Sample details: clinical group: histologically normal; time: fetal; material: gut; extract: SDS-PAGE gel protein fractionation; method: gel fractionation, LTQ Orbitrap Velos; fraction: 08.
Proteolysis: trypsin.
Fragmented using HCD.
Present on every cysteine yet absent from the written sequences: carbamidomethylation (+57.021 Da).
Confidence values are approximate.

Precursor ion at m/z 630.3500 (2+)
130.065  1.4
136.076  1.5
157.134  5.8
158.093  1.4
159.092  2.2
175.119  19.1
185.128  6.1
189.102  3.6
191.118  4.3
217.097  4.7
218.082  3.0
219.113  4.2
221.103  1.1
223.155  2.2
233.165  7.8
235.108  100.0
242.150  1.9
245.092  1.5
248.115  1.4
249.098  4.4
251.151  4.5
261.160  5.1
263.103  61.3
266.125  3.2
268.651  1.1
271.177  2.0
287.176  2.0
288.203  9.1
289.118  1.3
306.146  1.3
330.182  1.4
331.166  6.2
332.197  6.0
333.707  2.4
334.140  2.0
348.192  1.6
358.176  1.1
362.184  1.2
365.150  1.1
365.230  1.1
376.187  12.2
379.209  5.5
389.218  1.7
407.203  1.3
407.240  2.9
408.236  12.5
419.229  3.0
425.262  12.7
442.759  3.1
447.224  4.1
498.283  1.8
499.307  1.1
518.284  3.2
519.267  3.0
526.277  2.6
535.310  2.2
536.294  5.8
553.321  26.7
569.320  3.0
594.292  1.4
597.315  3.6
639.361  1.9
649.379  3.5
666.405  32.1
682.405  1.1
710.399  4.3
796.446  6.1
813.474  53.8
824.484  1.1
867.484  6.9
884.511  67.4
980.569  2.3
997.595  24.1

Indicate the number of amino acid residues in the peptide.
10 residues long.

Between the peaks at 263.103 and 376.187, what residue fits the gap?
With a residue mass of 113.084, leucine or isoleucine (L/I) matches the gap of 113.084.

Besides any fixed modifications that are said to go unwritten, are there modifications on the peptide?
Yes, this peptide carries deamidation on N1.

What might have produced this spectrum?
N(+0.98)FLAFIQHLR
P(correct): 99%

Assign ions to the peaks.
ion	m/z
internal LA-28	157.134
y(1)-17	158.093
y(1)	175.119
internal LA	185.128
internal AF-28	191.118
internal AF	219.113
internal HL-28	223.155
internal FL-28	233.165
a(2)	235.108
internal IQ	242.150
b(2)-18	245.092
internal HL	251.151
internal FL	261.160
b(2)	263.103
internal QH	266.125
y(2)-17	271.177
y(2)	288.203
internal FLA	332.197
y(5)^2	333.707
a(3)	348.192
b(3)-18	358.176
b(3)	376.187
internal IQH	379.209
internal FIQ	389.218
y(6)^2	407.240
y(3)-17	408.236
a(4)	419.229
y(3)	425.262
y(7)^2	442.759
b(4)	447.224
y(8)^2	499.307
internal FIQH	526.277
y(4)-18	535.310
y(4)-17	536.294
y(4)	553.321
b(5)	594.292
y(5)-17	649.379
y(5)	666.405
y(6)-17	796.446
y(6)	813.474
y(7)-17	867.484
y(7)	884.511
y(8)-17	980.569
y(8)	997.595

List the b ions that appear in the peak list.
b2, b3, b4 and b5.

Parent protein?
Microsomal triglyceride transfer protein large subunit (MTTP, P55157), residues 328 to 337.